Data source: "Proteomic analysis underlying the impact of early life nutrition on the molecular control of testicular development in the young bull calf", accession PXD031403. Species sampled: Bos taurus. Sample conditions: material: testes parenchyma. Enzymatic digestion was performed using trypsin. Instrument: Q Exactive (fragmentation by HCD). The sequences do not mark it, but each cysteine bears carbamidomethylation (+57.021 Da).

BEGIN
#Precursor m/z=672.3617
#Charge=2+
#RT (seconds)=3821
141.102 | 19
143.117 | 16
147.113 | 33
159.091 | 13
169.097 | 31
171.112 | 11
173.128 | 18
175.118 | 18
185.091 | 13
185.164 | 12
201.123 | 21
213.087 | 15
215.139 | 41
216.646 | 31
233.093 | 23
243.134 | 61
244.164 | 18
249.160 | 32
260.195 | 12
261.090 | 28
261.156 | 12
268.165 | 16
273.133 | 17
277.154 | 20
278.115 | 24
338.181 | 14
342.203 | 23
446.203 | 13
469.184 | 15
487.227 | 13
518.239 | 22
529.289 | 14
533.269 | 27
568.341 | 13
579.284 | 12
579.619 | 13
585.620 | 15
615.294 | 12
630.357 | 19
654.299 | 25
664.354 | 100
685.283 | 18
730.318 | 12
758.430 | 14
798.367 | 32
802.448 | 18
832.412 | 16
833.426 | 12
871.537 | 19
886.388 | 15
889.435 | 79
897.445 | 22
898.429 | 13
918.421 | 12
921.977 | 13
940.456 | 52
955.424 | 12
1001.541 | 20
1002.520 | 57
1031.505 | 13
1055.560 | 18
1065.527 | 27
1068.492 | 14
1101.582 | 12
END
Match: ELVLGSDALSSPR
Probability correct: 80%
Alternative assignments: ELVLNGADTAVNK 15%
Different peptides fit this precursor.
Precursor neutral mass: 1342.709 Da
Assigned peaks (first sequence):
175.118 y1
630.357 y6
832.412 y8
889.435 y9
1002.520 y10
1101.582 y11
243.134 b2
342.203 b3
215.139 a2